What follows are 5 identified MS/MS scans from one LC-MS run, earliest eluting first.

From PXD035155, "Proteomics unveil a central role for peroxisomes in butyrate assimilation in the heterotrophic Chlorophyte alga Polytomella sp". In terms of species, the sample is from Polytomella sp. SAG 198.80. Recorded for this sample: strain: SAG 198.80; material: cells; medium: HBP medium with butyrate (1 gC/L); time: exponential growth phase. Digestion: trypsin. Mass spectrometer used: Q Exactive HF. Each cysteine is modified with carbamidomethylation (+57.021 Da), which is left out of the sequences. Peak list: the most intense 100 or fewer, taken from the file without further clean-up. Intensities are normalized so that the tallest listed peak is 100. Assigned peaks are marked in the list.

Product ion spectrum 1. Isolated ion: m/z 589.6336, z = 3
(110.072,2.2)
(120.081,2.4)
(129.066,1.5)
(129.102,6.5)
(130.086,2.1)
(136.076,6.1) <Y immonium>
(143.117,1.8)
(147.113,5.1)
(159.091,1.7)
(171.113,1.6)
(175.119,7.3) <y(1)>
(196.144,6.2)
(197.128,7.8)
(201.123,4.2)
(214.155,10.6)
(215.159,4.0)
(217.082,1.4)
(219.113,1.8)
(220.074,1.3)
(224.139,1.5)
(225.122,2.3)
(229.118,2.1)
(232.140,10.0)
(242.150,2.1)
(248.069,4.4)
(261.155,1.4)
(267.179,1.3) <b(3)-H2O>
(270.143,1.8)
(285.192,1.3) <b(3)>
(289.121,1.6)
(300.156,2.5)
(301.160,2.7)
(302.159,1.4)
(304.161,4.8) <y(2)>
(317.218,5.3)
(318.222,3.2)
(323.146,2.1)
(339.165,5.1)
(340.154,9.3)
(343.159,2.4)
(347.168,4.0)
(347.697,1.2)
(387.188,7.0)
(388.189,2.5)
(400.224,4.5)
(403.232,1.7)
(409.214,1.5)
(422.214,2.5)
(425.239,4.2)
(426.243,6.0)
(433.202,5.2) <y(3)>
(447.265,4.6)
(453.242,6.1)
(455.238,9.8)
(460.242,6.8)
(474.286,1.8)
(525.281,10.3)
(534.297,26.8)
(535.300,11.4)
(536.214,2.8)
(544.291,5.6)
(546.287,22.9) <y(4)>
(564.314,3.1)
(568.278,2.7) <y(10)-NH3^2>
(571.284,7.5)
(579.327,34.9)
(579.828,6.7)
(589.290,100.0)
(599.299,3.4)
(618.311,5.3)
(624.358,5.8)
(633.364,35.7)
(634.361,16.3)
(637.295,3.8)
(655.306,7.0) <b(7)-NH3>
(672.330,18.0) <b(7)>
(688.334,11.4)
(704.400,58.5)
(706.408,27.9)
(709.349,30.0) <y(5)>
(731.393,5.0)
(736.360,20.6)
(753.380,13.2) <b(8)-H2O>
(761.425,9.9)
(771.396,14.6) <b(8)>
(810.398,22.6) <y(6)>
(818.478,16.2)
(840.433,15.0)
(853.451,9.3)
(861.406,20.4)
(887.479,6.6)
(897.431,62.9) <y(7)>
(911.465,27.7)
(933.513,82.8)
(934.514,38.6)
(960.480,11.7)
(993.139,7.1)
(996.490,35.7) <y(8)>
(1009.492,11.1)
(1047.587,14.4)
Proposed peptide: GKVDTNGVVSTYLEER, 99%
Mass error: -3.2 ppm
Matched intensity: 23%
Precursor neutral mass: 1765.879 Da

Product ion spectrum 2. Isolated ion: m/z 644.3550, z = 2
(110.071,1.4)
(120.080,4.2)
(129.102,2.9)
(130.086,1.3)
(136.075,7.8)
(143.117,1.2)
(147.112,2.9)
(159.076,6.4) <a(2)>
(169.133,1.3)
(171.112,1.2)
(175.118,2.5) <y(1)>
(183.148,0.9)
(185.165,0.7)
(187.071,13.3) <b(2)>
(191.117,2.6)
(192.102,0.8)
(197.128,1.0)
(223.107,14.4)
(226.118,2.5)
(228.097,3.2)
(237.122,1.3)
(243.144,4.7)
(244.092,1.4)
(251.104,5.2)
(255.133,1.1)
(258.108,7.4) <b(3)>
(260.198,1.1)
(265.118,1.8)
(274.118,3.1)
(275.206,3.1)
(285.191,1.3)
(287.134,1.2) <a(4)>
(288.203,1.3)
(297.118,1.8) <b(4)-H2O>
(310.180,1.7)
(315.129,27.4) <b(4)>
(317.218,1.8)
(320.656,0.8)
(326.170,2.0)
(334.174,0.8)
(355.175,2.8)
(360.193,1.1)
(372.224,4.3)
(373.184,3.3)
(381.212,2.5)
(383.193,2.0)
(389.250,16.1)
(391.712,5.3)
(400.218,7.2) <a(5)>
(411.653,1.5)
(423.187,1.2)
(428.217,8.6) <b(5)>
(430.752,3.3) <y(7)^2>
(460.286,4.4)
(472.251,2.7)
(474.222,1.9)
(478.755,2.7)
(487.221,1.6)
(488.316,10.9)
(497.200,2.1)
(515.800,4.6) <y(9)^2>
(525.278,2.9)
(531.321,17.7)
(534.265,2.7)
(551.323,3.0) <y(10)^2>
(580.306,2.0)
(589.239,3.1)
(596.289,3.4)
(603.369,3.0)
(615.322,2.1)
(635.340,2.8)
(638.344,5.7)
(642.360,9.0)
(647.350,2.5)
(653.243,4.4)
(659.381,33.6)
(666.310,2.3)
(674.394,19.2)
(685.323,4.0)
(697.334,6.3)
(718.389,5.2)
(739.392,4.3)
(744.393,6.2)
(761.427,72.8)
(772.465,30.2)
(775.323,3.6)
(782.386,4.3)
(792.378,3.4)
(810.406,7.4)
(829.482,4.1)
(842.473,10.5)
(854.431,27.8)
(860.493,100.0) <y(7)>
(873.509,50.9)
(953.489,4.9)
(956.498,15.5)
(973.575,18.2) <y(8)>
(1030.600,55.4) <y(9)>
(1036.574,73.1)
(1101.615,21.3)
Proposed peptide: DAAGILSVLSWR, 90%
Mass error: -2.2 ppm
Matched intensity: 30%
Precursor neutral mass: 1286.695 Da
Probable co-eluting peptide: SYYTLQAATLR (2+), giving b(2) at 251.104 | y(2) at 288.203 | y(3) at 389.250 | y(4) at 460.286 | y(5) at 531.321 | y(6) at 659.381 | y(7) at 772.465 | y(8) at 873.509 | y(9) at 1036.574

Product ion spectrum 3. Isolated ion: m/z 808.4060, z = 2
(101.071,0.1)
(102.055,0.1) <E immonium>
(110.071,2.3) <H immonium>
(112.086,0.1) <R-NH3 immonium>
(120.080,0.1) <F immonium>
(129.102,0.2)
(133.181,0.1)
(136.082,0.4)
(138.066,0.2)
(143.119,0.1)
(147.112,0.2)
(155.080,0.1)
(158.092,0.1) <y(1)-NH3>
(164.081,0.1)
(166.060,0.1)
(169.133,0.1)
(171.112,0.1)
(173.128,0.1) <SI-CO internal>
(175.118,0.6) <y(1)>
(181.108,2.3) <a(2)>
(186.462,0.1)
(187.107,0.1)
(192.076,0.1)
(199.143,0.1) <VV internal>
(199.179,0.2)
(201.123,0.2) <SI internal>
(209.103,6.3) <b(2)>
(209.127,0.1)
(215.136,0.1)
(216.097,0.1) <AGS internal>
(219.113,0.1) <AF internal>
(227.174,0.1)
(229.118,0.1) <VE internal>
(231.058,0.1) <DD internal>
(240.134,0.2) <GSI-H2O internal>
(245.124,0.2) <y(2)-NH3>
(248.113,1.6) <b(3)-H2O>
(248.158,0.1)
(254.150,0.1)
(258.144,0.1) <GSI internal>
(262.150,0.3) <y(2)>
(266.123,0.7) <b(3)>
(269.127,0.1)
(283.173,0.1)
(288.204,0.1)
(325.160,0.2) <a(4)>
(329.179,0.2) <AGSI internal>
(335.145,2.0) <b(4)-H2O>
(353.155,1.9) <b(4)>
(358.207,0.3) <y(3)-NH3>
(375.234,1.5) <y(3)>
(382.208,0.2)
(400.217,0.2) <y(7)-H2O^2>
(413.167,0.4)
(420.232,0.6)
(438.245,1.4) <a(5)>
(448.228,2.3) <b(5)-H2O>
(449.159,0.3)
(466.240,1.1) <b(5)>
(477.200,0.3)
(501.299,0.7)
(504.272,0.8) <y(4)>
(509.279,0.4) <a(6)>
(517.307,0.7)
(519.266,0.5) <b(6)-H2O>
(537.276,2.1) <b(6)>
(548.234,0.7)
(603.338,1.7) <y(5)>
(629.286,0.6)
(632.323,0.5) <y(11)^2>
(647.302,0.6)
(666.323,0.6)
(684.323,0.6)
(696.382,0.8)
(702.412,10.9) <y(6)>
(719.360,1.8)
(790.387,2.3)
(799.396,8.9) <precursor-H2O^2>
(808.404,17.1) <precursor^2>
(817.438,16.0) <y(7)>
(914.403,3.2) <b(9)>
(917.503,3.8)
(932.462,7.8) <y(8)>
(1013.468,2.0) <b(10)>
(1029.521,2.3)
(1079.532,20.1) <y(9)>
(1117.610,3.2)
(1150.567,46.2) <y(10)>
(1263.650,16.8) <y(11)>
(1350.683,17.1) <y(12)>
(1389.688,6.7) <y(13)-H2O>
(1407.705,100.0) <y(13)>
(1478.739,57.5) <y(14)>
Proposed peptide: HAGSIAFDDVVEISR, 99%
Mass error: -1.7 ppm
Matched intensity: 94%
Precursor neutral mass: 1614.797 Da

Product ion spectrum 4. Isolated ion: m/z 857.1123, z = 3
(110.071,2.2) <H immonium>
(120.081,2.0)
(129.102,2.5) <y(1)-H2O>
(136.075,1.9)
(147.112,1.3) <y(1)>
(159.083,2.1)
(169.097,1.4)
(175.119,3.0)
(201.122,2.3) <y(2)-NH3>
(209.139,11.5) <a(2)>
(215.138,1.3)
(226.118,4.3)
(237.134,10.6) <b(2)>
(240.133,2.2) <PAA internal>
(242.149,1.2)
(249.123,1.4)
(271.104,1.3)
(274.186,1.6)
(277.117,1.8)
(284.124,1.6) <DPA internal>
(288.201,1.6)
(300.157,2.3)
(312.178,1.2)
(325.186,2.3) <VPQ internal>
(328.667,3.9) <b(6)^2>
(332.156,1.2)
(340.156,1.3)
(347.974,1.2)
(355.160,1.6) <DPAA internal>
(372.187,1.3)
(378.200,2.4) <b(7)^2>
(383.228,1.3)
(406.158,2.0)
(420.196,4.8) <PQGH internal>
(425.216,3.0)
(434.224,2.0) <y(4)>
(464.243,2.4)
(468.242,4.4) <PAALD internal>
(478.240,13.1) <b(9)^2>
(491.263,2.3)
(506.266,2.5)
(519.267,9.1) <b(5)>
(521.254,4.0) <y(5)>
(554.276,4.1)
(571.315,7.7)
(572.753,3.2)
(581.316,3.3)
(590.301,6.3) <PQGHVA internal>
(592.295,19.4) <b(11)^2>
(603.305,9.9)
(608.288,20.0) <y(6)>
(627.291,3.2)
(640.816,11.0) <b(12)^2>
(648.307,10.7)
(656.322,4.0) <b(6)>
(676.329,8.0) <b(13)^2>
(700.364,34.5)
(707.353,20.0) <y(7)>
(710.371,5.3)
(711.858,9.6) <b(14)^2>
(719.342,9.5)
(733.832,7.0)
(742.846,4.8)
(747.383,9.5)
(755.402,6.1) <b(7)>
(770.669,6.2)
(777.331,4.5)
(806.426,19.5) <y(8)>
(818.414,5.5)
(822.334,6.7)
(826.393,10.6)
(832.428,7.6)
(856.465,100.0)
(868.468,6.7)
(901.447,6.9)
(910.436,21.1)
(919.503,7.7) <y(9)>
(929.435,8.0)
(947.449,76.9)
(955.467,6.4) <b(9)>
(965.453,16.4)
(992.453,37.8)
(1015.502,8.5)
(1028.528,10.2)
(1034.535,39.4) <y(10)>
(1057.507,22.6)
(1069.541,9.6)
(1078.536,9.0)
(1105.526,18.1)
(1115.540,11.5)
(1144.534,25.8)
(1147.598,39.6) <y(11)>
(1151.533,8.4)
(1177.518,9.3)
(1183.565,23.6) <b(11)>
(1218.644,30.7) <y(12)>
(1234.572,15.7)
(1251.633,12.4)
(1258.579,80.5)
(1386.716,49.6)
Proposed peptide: HVPQGHVAEIDPAALDLVVSSSEAK, 99%
Mass error: -1.3 ppm
Matched intensity: 32%
Precursor neutral mass: 2568.315 Da
Probable co-eluting peptide: DLPQNSFYVCEAIR (2+), giving y(1) at 175.119 | y(2) at 288.201 | y(5) at 648.307 | y(6) at 747.383 | y(7) at 910.436 | y(8) at 1057.507 | y(10) at 1258.579

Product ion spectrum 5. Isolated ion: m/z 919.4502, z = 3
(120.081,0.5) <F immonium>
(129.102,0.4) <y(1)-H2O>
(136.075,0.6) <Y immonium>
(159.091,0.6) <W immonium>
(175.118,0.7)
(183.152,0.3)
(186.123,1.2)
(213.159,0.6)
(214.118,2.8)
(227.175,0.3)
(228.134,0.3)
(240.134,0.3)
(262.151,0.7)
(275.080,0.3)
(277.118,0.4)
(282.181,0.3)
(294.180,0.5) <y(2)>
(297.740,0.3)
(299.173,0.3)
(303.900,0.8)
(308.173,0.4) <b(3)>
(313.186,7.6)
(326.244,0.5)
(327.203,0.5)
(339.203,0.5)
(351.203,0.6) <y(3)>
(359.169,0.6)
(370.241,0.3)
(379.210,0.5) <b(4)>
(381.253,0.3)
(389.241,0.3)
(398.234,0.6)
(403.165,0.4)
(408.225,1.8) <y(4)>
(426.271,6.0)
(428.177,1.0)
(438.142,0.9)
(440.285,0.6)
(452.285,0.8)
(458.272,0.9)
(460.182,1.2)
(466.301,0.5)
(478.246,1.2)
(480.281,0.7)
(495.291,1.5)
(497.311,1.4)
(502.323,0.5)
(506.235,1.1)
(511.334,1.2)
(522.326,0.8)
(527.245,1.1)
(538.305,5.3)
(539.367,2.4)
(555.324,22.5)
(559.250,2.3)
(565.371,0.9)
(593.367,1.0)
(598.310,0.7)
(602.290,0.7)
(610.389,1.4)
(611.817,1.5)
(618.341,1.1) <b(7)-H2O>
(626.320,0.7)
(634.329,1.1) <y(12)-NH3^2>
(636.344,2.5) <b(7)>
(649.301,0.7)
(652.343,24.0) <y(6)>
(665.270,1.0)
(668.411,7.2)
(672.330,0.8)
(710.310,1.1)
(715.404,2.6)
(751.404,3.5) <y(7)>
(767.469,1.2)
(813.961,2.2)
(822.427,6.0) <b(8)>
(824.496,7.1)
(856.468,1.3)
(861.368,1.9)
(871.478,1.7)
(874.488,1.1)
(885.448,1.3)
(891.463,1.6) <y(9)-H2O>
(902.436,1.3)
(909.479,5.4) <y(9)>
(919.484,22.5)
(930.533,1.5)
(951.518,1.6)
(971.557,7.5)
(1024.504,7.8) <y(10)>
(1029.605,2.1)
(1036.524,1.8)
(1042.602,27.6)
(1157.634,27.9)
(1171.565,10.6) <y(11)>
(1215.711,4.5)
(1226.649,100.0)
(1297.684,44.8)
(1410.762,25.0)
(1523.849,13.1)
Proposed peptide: GLHAGTVWVNCYNLFDSAVPFGGFK, 90%
Mass error: +2.6 ppm
Matched intensity: 15%
Precursor neutral mass: 2755.329 Da